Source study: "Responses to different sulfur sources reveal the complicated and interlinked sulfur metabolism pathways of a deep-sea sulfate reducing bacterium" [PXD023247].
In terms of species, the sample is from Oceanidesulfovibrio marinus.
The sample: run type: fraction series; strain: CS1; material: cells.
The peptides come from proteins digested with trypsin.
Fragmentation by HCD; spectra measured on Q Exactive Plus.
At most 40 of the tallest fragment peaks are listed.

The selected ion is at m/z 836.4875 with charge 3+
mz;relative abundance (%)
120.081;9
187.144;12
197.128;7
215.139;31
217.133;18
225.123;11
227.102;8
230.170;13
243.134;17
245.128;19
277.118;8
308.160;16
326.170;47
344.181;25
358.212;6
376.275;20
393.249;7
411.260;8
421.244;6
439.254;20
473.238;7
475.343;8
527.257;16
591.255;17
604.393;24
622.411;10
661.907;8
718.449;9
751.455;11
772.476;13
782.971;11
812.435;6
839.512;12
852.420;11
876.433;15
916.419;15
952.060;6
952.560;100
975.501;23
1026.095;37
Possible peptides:
* ELTIFPELEIDK[TMT6plex]VEFVK[TMT6plex] [high, 99%]
Theoretical neutral mass: 2506.4340 Da
Matched intensity: 72%
Bonds covered: 13 of 16
Protein match: Large ribosomal subunit protein uL5 (rplE, A0A6P1ZE47)
Location: 134-150
Taxon: Oceanidesulfovibrio marinus
Measured neutral mass: 2506.441 Da
Labelled peaks:
mz,ion
376.28,y1+ +K[TMT6plex]
475.34,y2+ +V
622.41,y3+ +F
751.46,y4+ +E
604.39,y6++ +K[TMT6plex]V
661.91,y7++ +D
718.45,y8++ +I
782.97,y9++ +E
839.51,y10++ +L
952.56,y12++ +PE
1026.10,y13++ +F
243.13,b2+ +EL
344.18,b3+ +T
225.12,b2-H2O+
326.17,b3-H2O+
439.25,b4-H2O+
215.14,a2+
217.13,internal-FP-CO
227.10,internal-PE
245.13,internal-FP
277.12,internal-EF
358.21,internal-IFP
120.08,immonium F
230.17,cleaved tag